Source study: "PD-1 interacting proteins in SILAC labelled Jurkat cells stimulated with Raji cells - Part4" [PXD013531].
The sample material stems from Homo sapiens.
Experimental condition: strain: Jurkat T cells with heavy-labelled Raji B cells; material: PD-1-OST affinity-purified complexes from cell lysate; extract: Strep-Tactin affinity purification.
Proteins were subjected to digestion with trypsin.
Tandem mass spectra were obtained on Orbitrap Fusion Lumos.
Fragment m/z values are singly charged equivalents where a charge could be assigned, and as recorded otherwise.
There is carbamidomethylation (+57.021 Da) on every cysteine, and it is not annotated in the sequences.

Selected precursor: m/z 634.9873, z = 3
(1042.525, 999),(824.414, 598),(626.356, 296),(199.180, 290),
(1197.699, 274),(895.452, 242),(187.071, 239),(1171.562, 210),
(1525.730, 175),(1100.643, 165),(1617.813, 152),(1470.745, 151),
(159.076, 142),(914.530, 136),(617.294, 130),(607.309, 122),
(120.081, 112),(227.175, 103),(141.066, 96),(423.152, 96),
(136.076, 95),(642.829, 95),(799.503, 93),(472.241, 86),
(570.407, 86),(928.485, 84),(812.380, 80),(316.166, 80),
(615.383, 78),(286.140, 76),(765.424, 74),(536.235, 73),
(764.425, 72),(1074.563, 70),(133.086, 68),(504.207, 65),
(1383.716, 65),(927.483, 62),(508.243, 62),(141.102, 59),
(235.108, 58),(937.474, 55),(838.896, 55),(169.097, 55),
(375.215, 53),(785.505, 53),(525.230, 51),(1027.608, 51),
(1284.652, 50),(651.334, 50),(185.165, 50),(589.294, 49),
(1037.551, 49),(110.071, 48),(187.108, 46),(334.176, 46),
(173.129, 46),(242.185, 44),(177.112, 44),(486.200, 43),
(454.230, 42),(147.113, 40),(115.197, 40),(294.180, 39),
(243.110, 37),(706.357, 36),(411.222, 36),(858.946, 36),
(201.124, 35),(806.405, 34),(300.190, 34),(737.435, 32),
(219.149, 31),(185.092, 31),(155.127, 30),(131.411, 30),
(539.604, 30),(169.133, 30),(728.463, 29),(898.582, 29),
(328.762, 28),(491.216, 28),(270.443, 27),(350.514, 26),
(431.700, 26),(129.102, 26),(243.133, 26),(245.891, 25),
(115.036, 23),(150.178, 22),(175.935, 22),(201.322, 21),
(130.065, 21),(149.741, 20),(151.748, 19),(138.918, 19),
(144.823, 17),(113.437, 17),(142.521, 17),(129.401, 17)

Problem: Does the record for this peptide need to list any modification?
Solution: Yes, modified as follows: a heavy SILAC label on K17.

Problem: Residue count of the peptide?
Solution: 17 amino acid residues.

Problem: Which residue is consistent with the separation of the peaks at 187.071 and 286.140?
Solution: The distance between the peaks is 99.069, which fits the residue mass of valine (V), 99.068.

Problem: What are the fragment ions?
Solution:
110.071 imm(H)
120.081 imm(F)
155.127 y1
159.076 a2
187.071 b2
286.140 b3
300.190 internal SVL
316.166 internal FAP
334.176 internal VFS
642.829 y11++
806.405 y7-H2O
824.414 y7
858.946 y15++
895.452 y8
1042.525 y9
1171.562 y10
1284.652 y11
1383.716 y12
1470.745 y13
1617.813 y14

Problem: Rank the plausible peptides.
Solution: GEVFSVLEFAPSNHSFK[Label:13C(6)15N(2)]
Confidence: 0.99

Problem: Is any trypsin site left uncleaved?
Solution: No.